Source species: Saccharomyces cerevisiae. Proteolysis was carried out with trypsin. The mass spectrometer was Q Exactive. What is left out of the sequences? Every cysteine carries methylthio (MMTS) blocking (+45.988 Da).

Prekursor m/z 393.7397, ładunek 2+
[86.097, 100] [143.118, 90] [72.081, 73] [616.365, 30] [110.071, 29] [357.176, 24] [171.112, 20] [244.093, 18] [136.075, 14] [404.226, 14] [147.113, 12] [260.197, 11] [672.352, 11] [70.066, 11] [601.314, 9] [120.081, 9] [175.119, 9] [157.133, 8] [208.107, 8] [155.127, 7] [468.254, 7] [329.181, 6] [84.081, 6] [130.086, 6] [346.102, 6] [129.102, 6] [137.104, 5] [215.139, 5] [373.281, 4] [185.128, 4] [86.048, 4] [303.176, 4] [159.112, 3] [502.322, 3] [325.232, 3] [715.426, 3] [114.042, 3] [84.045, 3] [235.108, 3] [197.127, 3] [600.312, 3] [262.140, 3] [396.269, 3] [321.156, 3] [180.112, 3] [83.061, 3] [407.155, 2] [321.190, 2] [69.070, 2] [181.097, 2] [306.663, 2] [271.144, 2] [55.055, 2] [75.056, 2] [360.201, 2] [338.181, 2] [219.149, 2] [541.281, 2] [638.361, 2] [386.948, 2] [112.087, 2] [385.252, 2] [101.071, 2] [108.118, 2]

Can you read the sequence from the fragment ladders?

Converting the precursor at m/z 393.7397 (2+) to neutral mass gives 785.465 Da.

y series, read from the C-terminus, beginning at water plus a proton (19.018):
y1 147.113: +128.095 = K
y2 260.197: +113.084 = L/I
y3 373.281: +113.084 = L/I
y4 502.322: +129.041 = E
y5 616.365: +114.043 = N
From the final y ion to the whole peptide (MH+): 170.11 = maybe A + V, or G + L/I; order not shown

So far the sequence reads [170.11 Da]NELLK, with masses in place of the unread parts. Read L as L or I.

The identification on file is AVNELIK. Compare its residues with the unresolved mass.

170.11 Da is AV, whose residues add up to 170.106.
Peptide mass: 785.465 Da (calculated).

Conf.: 0.99
Peaks accounted for: {"y1": 147.113, "y2": 260.197, "y3": 373.281, "y4": 502.322, "y5": 616.365, "b2": 171.112, "y1-H2O": 129.102, "y1-NH3": 130.086, "a2": 143.118, "NE internal": 244.093, "NEL internal": 357.176, "Imm-V": 72.081, "Imm-E-H2O": 84.045, "Imm-K-NH3": 84.081, "Imm-L/I": 86.097}